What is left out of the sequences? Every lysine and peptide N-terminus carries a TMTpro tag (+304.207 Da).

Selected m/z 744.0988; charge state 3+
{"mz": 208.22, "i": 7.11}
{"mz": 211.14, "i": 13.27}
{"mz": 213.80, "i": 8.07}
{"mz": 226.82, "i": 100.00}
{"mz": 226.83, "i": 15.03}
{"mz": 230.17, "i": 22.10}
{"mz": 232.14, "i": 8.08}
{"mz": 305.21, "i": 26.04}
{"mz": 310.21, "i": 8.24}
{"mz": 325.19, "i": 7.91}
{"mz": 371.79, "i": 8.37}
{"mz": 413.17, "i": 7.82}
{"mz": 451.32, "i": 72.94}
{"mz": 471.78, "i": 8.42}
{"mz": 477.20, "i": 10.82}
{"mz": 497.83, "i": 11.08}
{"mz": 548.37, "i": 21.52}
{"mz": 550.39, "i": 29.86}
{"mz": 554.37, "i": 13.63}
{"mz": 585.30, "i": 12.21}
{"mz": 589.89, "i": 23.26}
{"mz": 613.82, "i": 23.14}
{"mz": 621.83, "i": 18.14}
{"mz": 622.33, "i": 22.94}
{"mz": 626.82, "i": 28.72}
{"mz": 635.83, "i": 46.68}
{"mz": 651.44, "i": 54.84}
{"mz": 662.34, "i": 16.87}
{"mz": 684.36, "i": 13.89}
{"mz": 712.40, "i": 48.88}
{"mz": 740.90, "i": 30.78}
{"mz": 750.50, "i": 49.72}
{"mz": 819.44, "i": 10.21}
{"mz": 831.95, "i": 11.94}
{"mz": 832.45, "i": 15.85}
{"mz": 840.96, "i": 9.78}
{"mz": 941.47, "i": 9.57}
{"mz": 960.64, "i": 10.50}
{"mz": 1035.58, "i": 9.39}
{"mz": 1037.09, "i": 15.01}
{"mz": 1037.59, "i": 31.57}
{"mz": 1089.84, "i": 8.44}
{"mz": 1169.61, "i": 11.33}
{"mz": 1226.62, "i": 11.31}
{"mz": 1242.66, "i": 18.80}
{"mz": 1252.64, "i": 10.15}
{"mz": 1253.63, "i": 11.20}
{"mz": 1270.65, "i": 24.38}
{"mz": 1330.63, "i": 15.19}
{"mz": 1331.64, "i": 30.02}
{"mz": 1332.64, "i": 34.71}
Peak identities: 451.32 y(1), 550.39 y(2), 651.44 y(3), 750.50 y(4), 960.64 y(6), 1169.61 b(7), 585.30 b(7)++, 1270.65 b(8), 635.83 b(8)++, 684.36 b(9)++, 740.90 b(10)++, 840.96 b(12)++, 1252.64 b(8)-H2O, 1253.63 b(8)-NH3, 626.82 b(8)-H2O++, 831.95 b(12)-H2O++, 832.45 b(12)-NH3++, 1242.66 a(8), 211.14 internal PI, 310.21 internal PIV, 305.21 intact tag
Peptide: RWYSQSGTPIVTVK
P(correct): 99%
Could also be: none found
Modified residues: only the fixed ones
Theoretical neutral mass: 2229.2767 Da
Error: -0.9 ppm
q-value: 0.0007
Order not fixed by the main ion series: R1-G7

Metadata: The proteins had been digested by trypsin. Spectrometer: Orbitrap Fusion Lumos.